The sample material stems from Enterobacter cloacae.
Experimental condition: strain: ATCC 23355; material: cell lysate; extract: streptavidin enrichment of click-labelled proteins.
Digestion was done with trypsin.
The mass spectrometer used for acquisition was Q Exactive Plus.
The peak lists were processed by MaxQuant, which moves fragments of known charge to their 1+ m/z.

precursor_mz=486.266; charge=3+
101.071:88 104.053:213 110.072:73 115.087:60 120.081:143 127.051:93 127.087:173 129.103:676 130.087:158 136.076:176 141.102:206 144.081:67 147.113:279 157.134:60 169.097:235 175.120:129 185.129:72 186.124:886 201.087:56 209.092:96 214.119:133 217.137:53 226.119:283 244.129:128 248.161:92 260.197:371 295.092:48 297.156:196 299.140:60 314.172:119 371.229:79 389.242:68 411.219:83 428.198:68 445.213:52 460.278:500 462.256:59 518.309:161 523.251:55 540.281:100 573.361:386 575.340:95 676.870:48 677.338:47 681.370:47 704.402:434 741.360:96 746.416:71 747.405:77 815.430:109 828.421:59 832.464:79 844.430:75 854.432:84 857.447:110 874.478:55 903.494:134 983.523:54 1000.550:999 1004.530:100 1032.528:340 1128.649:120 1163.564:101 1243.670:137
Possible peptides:
#1 NVDKPAQMLAELK	99%
Molecular formula: C63H109N17O20S | Explained intensity: 68% | Species: Enterobacter cloacae | Neutral mass: 1455.776 Da | Order not fixed by the main ion series: N1-V2
Ion assignments: y(9) at 1000.550, a(2) at 186.124, y(1)-H2O at 129.103, y(4) at 460.278, y(6) at 704.402, y(5) at 573.361, y(2) at 260.197, y(1) at 147.113, internal PA at 169.097, imm(M) at 104.053, internal PA-CO at 141.102, internal PAQ at 297.156, y(1)-NH3 at 130.087, y(11) at 1243.670, y(8) at 903.494, b(2) at 214.119, internal DK at 244.129, y(10) at 1128.649, internal LAE at 314.172, y(7)-NH3 at 815.430, imm(Q) at 101.071, y(7) at 832.464, y(3)-H2O at 371.229, internal LA at 185.129, y(3) at 389.242, internal PAQM at 428.198, internal LA-CO at 157.134, internal AE at 201.087, y(9)-NH3 at 983.523, internal MLAE at 445.213